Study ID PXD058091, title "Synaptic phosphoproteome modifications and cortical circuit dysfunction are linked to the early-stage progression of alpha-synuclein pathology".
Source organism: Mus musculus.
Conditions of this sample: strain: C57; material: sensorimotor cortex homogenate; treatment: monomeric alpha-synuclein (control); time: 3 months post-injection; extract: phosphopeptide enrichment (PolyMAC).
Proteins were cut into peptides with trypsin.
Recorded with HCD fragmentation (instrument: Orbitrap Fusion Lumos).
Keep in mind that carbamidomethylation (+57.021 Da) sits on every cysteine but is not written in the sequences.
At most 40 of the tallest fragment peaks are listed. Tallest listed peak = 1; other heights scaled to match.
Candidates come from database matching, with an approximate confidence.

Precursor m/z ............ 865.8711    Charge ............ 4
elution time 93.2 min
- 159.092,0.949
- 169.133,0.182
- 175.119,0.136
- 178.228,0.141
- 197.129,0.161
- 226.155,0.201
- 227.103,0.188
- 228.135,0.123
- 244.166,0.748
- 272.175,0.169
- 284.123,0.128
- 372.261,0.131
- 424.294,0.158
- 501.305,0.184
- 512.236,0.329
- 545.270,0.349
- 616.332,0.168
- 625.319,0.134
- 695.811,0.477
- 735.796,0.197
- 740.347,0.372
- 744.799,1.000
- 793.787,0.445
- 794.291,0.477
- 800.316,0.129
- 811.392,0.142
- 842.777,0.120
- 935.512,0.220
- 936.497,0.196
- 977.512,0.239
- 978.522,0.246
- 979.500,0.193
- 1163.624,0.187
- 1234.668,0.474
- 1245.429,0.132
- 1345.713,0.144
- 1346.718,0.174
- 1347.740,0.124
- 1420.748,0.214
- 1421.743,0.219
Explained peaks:
y_2 +PK	244.17
y_3 +K	372.26
y_4 +E	501.31
y_5 +D	616.33
y_13^2+	842.78
b_4	424.29
b_9	935.51
b_11 +LD	1163.62
b_12 +A	1234.67
b_13 +W	1420.75
y_2-H2O	226.16
y_13-H3PO4^2+	793.79
b_18-NH3^2+	977.51
int PEG	284.12
int PEGLD	512.24
int PEGLDL	625.32
immonium W	159.09
y_13-H3PO4^2+ 13C	794.29
b_13 13C	1421.74
Best hit: KVPVPEGLDLDAWINEPPS[Phospho]DS[Phospho]ES[Phospho]EDEKPK (0.80)